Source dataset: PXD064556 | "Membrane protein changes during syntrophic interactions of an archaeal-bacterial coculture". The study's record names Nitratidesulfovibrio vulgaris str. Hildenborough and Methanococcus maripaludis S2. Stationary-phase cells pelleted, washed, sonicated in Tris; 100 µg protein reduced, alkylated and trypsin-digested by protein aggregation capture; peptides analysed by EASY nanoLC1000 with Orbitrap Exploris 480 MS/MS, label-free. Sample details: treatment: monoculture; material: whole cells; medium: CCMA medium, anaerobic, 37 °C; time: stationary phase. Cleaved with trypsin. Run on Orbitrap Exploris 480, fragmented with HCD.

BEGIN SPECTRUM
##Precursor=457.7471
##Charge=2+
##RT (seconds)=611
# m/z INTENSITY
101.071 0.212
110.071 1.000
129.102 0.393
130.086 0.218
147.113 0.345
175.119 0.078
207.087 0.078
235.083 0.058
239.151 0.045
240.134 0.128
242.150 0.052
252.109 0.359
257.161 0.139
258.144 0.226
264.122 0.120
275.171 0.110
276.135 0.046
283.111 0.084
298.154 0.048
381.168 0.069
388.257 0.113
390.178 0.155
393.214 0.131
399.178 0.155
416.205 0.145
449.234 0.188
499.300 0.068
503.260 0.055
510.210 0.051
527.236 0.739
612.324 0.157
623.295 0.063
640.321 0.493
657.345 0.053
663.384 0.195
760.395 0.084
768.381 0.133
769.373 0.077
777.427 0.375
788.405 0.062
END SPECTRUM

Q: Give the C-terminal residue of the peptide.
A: Lysine, written K.

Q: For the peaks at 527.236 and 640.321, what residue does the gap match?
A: Measured gap 113.085 versus residue mass 113.084: a match to leucine or isoleucine (L/I).

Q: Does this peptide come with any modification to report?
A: No reportable modification.

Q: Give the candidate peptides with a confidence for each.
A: HNFQIQK
Posterior probability: 99%

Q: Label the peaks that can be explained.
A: 110.071 -> Imm-H; 527.236 -> b4; 640.321 -> b5; 129.102 -> y1-H2O; 777.427 -> y6; 252.109 -> b2; 147.113 -> y1; 258.144 -> y2-NH3; 130.086 -> y1-NH3; 101.071 -> Imm-Q; 663.384 -> y5; 449.234 -> precursor-NH3 2+; 612.324 -> a5; 390.178 -> internal NFQ; 399.178 -> b3; 257.161 -> y2-H2O; 768.381 -> b6; 264.122 -> b4 2+; 388.257 -> y3; 275.171 -> y2; 760.395 -> y6-NH3; 381.168 -> b3-H2O; 623.295 -> b5-NH3; 235.083 -> b2-NH3; 503.260 -> internal NFQI; 242.150 -> internal QI; 510.210 -> b4-NH3; 276.135 -> internal FQ

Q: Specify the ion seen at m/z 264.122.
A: m/z 264.122 is b4 2+: the first 4 residues (HNFQ), charge 2+.

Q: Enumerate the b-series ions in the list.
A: b2, b3, b4, b5 and b6.

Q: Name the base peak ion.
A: At m/z 110.071 the ion is Imm-H, which denotes the immonium ion of histidine.

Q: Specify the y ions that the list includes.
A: y1, y2, y3, y5 and y6.